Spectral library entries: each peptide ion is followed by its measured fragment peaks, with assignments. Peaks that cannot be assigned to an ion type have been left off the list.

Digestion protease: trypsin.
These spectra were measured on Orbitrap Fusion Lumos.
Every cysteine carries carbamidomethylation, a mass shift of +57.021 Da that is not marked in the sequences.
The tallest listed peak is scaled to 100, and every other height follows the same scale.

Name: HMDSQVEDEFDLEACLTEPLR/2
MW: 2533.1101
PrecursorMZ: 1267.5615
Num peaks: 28
110.071 69 immonium H
175.118 20 y1
241.112 22 a2
247.074 9 int(MD)
269.106 100 b2
366.122 51 b3-H2O
368.230 14 y3-NH3
384.130 50 b3
385.255 60 y3
471.165 18 b4
581.213 29 b5-H2O
582.204 10 b5-NH3
599.224 48 b5
615.337 10 y5
670.301 17 a6
698.289 37 b6
728.432 12 y6
827.337 28 b7
888.473 11 y7
942.366 25 b8
959.494 60 y8
1088.538 28 y9
1201.627 70 y10
1259.058 19 precursor-NH3^2
1463.719 26 y12
1592.764 40 y13
1707.792 26 y14
2534.100 81 precursor
Estimated probability: 0.99